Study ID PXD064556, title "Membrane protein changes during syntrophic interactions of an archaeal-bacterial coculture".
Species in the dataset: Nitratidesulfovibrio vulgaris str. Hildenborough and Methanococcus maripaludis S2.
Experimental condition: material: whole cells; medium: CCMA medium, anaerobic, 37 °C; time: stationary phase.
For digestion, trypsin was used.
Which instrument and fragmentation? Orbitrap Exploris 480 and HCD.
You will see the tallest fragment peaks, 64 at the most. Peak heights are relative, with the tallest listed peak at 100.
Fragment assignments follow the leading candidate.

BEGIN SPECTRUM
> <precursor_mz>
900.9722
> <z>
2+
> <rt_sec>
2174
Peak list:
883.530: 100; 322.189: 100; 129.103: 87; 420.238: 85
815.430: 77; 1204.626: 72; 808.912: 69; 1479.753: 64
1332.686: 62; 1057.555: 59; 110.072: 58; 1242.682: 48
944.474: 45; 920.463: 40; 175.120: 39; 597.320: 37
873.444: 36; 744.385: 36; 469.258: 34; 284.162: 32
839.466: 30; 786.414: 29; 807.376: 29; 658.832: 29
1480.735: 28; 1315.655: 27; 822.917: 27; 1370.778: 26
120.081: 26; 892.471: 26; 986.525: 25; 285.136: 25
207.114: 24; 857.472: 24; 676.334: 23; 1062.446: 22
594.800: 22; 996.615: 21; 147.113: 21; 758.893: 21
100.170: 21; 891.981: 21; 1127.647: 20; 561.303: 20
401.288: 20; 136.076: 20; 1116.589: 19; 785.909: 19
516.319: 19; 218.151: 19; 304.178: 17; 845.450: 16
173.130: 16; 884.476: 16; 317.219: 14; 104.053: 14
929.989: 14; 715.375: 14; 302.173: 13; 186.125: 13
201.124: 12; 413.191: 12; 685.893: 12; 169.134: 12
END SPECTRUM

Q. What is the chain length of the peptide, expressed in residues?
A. 15 residues in total.

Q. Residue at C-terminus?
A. The residue is arginine (R).

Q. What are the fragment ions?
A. 110.072: immonium H; 120.081: immonium F; 175.120: y1; 285.136: internal HF; 304.178: b3-H2O; 322.189: b3; 401.288: y3; 420.238: b7-H2O++; 469.258: b4; 516.319: y4; 597.320: b5; 744.385: b6; 808.912: y13++; 815.430: y7; 839.466: b7-H2O; 857.472: b7; 944.474: y8; 1057.555: y9; 1204.626: y10; 1315.655: y11-NH3; 1332.686: y11; 1479.753: y12

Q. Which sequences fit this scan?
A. AIHFQFIEPSDDLLR, 99%

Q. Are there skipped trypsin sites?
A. None present.

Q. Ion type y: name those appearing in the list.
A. y1, y3, y4, y7, y8, y9, y10, y11, y12 and y13.